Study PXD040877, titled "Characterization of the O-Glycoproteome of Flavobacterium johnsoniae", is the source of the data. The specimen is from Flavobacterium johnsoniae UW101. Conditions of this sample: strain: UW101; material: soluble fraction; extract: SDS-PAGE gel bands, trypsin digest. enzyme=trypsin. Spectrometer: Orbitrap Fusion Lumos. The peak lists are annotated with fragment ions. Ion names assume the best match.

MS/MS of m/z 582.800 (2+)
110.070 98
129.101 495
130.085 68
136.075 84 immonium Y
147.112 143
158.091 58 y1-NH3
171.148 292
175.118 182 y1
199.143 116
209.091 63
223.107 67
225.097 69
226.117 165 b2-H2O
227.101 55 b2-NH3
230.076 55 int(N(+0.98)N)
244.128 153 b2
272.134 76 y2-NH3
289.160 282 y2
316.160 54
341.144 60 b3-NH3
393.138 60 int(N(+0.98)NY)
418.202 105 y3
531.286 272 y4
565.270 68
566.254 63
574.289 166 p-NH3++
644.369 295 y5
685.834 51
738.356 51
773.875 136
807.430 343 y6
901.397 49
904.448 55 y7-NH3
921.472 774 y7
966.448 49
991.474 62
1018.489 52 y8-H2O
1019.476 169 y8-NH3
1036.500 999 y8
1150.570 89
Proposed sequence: KN(+0.98)NYILENR (99%)
Molecular formula: C50H81N15O17; Intensity explained: 68%; Protein match: Amidophosphoribosyltransferase (Fjoh_1130, A5FKV7); Position in protein: 389-397; Precursor neutral mass: 1163.585 Da